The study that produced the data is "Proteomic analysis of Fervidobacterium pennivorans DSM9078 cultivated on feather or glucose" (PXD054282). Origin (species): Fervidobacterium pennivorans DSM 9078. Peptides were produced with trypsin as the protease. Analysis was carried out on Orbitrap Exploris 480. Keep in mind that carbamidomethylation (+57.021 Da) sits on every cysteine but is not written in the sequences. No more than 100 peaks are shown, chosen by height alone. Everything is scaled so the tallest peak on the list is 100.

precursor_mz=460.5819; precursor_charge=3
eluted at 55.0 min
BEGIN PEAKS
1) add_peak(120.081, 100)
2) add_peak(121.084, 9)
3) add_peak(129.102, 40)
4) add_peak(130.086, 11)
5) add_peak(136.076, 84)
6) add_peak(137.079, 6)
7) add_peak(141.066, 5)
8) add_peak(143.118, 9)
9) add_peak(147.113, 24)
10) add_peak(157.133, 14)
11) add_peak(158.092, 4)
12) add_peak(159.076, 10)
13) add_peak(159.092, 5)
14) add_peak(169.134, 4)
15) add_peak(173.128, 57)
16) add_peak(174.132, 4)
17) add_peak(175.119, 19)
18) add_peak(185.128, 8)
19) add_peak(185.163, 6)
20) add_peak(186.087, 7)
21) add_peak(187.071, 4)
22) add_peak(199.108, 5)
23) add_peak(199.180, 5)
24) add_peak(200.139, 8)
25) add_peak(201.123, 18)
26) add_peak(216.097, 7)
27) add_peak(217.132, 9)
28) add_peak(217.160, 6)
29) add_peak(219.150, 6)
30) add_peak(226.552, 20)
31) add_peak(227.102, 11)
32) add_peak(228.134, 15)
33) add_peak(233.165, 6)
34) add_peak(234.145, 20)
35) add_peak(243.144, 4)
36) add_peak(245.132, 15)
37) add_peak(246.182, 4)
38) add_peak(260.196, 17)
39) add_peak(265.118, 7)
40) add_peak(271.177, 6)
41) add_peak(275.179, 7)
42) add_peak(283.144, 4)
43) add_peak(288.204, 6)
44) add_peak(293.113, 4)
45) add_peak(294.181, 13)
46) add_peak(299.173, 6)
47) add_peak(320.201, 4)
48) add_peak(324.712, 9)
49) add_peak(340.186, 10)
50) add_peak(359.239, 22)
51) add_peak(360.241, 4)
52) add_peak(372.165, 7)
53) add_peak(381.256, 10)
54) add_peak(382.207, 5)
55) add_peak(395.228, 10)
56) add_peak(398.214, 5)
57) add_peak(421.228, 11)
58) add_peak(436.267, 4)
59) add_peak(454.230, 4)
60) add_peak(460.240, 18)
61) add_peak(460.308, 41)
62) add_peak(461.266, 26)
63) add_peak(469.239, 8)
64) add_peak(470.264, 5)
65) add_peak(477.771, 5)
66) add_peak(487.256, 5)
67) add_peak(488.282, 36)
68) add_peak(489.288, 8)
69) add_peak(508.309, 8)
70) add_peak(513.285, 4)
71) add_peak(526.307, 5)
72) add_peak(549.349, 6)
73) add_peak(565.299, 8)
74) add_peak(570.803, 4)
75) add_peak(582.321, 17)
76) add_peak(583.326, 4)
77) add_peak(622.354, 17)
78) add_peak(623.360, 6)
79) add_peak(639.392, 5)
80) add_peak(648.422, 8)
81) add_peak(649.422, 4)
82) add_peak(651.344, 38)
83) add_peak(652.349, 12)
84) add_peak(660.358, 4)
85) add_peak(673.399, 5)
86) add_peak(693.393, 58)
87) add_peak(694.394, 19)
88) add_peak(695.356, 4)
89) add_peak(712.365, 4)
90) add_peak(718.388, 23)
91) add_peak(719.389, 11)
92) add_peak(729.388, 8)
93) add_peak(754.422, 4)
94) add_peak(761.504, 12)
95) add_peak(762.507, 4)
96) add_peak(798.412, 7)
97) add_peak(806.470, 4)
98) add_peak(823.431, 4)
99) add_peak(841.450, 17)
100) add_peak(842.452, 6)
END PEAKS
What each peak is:
* 175.119 = y1 +R
* 288.204 = y2 +I
* 359.239 = y3 +A
* 488.282 = y4 +E
* 651.344 = y5 +Y
* 798.412 = y6 +F
* 243.144 = b2 +KN
* 469.239 = b4 +PE
* 582.321 = b5 +L
* 729.388 = b6 +F
* 158.092 = y1-NH3
* 271.177 = y2-NH3
* 565.299 = b5-NH3
* 712.365 = b6-NH3
* 340.186 = int PEL
* 454.230 = int NPEL
* 487.256 = int PELF
* 120.081 = imm(F)
* 136.076 = imm(Y)
* 121.084 = imm(F) 13C
* 137.079 = imm(Y) 13C
* 360.241 = y3 13C
* 489.288 = y4 13C
* 583.326 = b5 13C
* 652.349 = y5 13C
First choice: KNPELFYEAIR
P(correct): 50%
Other possibilities: KNPELFYEALR (confidence 50%)
Probably mixed in: GGIANLTFK, charge 2, m/z 460.76; its peaks: y1 147.113, b3 228.134, y2 294.181, b4 299.173, y3 395.228, y4 508.309, y5 622.354, y6 693.393, y7 806.470